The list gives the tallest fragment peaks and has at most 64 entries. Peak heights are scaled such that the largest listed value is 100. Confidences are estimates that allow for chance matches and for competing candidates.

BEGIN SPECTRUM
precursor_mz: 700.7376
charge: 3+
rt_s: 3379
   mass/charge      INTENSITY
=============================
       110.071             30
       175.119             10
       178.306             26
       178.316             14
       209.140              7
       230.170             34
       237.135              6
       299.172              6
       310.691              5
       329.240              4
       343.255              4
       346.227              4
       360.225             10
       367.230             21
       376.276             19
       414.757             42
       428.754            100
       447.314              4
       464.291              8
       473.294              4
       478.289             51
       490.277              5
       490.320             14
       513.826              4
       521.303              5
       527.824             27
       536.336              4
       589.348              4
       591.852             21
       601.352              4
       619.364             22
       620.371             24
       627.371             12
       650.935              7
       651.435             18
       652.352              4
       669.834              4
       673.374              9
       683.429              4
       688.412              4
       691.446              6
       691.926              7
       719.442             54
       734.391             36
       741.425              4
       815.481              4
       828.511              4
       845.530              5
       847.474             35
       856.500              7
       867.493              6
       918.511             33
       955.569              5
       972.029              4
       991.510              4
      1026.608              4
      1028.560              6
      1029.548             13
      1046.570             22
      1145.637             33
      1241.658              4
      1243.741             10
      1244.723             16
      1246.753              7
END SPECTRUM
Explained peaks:
376.276	y1
490.320	y2
619.364	y3
734.391	y4
847.474	y5
918.511	y6
1046.570	y7
1145.637	y8
867.493	y14^2
367.230	b1
521.303	b3
620.371	b4
310.691	b4^2
719.442	b5
360.225	b5^2
856.500	b6
428.754	b6^2
955.569	b7
478.289	b7^2
527.824	b8^2
591.852	b9^2
627.371	b10^2
741.425	b12^2
473.294	y2-17
601.352	y3-18
1028.560	y7-18
1029.548	y7-17
691.446	a5
828.511	a6
209.140	int VH-28
237.135	int VH
299.172	int VQA
490.277	int PGVVH
589.348	int PGVVHV
110.071	imm. H
230.170	whole tag
Peptide: [TMT6plex]-HPGVVHVVQALDENK[TMT6plex] (confidence 99%)
Modified residues: a TMT 6/10/11-plex tag on the N-terminus and a TMT 6/10/11-plex tag on K15
Matched intensity: 74%
Order not shown by the fragments: P2-G3

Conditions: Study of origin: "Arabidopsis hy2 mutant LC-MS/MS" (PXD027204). Species of origin: Arabidopsis thaliana. Sample conditions: strain: Col-4; material: seedlings; genotype: wild type; medium: half-strength Murashige and Skoog, 1% sucrose, agar; fraction: 5. Protein cleavage by trypsin. Run on Orbitrap Fusion Lumos, fragmented with HCD.